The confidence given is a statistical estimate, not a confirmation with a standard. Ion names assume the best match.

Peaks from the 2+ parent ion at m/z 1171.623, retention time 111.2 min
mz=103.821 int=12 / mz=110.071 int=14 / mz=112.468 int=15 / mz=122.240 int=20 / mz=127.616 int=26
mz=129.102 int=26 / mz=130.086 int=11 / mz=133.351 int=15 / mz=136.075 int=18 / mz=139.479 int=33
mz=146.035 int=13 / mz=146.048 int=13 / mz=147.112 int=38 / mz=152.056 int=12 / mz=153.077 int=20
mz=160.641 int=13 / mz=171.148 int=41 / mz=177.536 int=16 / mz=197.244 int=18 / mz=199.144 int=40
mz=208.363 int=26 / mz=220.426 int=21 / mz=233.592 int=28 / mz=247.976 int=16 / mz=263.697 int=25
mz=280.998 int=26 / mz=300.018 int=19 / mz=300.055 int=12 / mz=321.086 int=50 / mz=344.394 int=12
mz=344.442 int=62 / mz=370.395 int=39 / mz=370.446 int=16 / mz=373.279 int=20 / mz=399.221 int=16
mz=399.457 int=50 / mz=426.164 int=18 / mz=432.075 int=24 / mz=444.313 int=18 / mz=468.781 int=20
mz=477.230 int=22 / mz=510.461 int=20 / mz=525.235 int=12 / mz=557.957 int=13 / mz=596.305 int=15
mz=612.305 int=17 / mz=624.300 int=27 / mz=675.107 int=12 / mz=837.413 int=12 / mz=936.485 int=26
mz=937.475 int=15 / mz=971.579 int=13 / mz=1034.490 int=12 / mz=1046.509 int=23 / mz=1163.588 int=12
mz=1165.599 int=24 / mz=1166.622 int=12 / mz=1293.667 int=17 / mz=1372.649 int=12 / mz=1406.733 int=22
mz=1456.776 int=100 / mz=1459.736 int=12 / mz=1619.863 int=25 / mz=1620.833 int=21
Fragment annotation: {"y1": 147.112, "y3": 373.279, "y4": 444.313, "y9": 971.579, "y11": 1165.599, "y12": 1293.667, "y13": 1406.733, "y15": 1619.863, "b2": 199.144, "b4": 477.230, "b5": 624.300, "b7": 837.413, "b8": 936.485, "y1-H2O": 129.102, "y1-NH3": 130.086, "a2": 171.148, "a5": 596.305, "YDF internal": 426.164, "VYDF internal": 525.235, "Y immonium": 136.075}
Peptide matches:
1) VVYDFVNVIQGDATLNQALIK, carrying a sodium ion in place of a proton (+21.982 Da) at an undetermined site (prob. 0.90)
From protein: Septum site-determining protein MinD (minD, P0AEZ5) | Location: 56-76 | Measured neutral mass: 2341.231 Da

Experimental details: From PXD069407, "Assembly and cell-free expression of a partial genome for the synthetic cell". Sample conditions: material: cell-free expression reaction (PURE system); time: 16 h at 37 °C; extract: tryptic digest. Protease: trypsin. Instrument for these spectra: Q Exactive.